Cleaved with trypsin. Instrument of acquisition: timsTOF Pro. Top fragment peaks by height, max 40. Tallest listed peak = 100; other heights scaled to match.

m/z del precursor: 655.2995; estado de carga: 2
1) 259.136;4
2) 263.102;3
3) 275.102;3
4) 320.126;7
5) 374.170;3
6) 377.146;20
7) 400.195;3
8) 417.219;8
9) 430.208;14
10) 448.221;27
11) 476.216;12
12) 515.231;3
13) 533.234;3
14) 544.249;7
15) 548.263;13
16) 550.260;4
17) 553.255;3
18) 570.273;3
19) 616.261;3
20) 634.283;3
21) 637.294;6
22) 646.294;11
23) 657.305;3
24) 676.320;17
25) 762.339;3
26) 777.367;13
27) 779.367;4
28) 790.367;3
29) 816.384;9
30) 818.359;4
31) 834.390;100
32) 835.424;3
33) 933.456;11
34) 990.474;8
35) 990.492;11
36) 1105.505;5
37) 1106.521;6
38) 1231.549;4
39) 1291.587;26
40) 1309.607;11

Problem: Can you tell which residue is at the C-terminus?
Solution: Arginine, R.

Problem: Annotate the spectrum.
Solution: 417.219 [y3 +QNR]; 548.263 [y4 +M]; 676.320 [y5 +Q]; 777.367 [y6 +T]; 834.390 [y7 +G]; 933.456 [y8 +V]; 990.474 [y9 +G]; 1105.505 [y10 +D]; 553.255 [y10 2+]; 320.126 [b3 +GFD]; 377.146 [b4 +G]; 476.216 [b5 +V]; 533.234 [b6 +G]; 634.283 [b7 +T]; 762.339 [b8 +Q]; 400.195 [y3-NH3]; 816.384 [y7-H2O]; 544.249 [y10-H2O 2+]; 515.231 [b6-H2O]; 448.221 [a5]; 646.294 [precursor-H2O 2+]; 263.102 [int FD]

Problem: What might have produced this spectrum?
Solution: GFDGVGTQMQNR
Confidence: 0.99
Not ruled out: none

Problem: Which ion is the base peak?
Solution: The peak at m/z 834.390 is assigned to y7, which represents the last 7 residues (GTQMQNR), charge 1+.

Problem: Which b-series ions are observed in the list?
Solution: b3, b4, b5, b6, b7 and b8.

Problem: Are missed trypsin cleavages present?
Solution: None present.